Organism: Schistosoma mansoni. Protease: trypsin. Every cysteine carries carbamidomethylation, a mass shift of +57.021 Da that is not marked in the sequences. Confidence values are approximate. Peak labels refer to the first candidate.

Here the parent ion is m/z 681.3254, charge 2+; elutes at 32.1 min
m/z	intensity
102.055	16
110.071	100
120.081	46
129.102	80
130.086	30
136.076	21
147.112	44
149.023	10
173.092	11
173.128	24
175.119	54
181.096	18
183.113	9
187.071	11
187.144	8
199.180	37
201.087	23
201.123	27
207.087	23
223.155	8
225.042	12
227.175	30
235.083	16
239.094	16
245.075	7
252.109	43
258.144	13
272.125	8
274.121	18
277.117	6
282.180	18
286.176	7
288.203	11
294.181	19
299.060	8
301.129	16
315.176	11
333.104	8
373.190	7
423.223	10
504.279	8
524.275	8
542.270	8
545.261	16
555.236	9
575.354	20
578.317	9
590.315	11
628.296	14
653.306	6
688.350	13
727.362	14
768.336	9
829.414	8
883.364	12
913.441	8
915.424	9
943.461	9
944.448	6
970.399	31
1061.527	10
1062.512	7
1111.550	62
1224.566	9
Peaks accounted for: 175.119 = y1; 542.270 = y4; 829.414 = y7; 943.461 = y8; 201.087 = b2; 272.125 = b3; 173.092 = a2; 102.055 = E immonium; 110.071 = H immonium; 120.081 = F immonium
Peptide call: AEAFNSSIETHR - medium, 80%